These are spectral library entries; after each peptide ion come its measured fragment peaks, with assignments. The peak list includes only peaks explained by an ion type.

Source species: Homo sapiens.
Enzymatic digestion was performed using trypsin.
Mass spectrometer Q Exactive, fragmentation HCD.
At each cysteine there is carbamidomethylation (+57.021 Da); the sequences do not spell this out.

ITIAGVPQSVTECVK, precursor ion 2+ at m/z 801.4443
[129.104,6.8] <y1-18>
[147.115,3.7] <y1>
[185.131,2.4] <internal-IA>
[187.146,5.7] <a2>
[197.130,6.3] <b2-18>
[215.141,10.1] <b2>
[226.122,7.6] <internal-PQ>
[228.137,3.7] <internal-AGV>
[242.153,4.4] <internal-IAG>
[286.177,3.4] <internal-TIA>
[310.216,12.7] <b3-18>
[325.191,7.4] <internal-VPQ>
[328.229,3.3] <b3>
[341.223,4.2] <internal-IAGV>
[343.201,6.5] <internal-TIAG>
[406.216,3.4] <y3>
[428.288,3.3] <a5>
[438.280,5.3] <b5-18>
[456.286,2.7] <b5>
[524.266,10.7] <y9(2+)>
[527.361,2.6] <a6>
[535.265,2.4] <y4>
[537.352,5.6] <b6-18>
[555.358,2.6] <b6>
[636.310,7.5] <y5>
[735.363,2.9] <y6>
[822.403,6.4] <y7>
[1047.525,100.0] <y9>
[1146.571,4.2] <y10>
[1203.616,16.1] <y11>
[1274.642,11.1] <y12>
Reliability: secure, 99%

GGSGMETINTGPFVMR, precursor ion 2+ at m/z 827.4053
[120.082,37.6] <immonium F>
[175.121,20.4] <y1>
[306.164,19.9] <y2>
[649.356,17.2] <y5>
[706.377,41.9] <y6>
[807.421,37.9] <y7>
[904.442,15.9] <y8-17>
[921.472,100.0] <y8>
[1034.550,56.0] <y9>
[1135.603,71.6] <y10>
[1246.625,17.0] <y11-18>
[1264.650,45.5] <y11>
Reliability: secure, 99%

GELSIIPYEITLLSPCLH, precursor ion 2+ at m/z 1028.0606
[300.158,22.0] <b3>
[369.180,46.4] <b4-18>
[387.191,16.3] <b4>
[390.169,9.7] <internal-PYE>
[482.267,43.8] <b5-18>
[500.279,21.1] <b5>
[503.255,10.3] <internal-IPYE>
[526.250,46.3] <y4>
[604.300,10.9] <internal-PYEIT>
[613.283,39.4] <y5>
[726.373,18.6] <y6>
[839.461,11.2] <y7>
[940.503,14.9] <y8>
[1053.574,10.4] <y9>
[1442.748,100.0] <y12>
[1555.822,13.9] <y13>
Reliability: secure, 99%

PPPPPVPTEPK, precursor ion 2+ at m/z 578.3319
[84.045,8.4] <immonium E-18>
[84.082,24.4] <immonium K-17>
[102.056,11.5] <immonium E>
[129.104,32.9] <y1-18>
[130.087,11.5] <y1-17>
[147.115,31.0] <y1>
[167.120,31.3] <a2>
[195.115,54.8] <b2>
[197.130,7.8] <internal-PV>
[226.160,16.7] <y2-18>
[244.169,93.9] <y2>
[294.184,6.5] <internal-PPV>
[384.219,6.0] <y7(2+)>
[389.219,7.8] <b4>
[432.751,87.0] <y8(2+)>
[481.276,100.0] <y9(2+)>
[529.805,86.8] <y10(2+)>
[571.319,32.3] <y5>
[585.344,10.3] <b6>
[767.437,33.0] <y7>
[864.491,57.5] <y8>
[961.547,73.7] <y9>
[1058.590,10.9] <y10>
Reliability: secure, 99%